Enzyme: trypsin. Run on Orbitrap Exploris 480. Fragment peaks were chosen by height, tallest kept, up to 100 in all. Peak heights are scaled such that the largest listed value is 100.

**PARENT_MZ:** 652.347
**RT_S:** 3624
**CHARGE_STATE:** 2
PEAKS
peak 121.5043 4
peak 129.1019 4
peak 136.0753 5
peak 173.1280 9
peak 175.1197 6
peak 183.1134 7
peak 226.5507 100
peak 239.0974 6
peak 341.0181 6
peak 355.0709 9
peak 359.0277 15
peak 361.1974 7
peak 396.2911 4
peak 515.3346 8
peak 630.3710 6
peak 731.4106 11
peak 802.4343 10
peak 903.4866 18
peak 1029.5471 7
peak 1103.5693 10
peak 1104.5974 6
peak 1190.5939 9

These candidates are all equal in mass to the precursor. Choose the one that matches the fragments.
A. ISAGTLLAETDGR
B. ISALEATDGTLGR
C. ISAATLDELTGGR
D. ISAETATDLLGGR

D, i.e. ISAETATDLLGGR.

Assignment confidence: 99%
Marked peaks: 903.4866 -> y_9 | 731.4106 -> y_7 | 1103.5693 -> y_11 | 802.4343 -> y_8 | 173.1280 -> a_2 | 1190.5939 -> y_12 | 515.3346 -> y_5 | 183.1134 -> b_2-H2O | 175.1197 -> y_1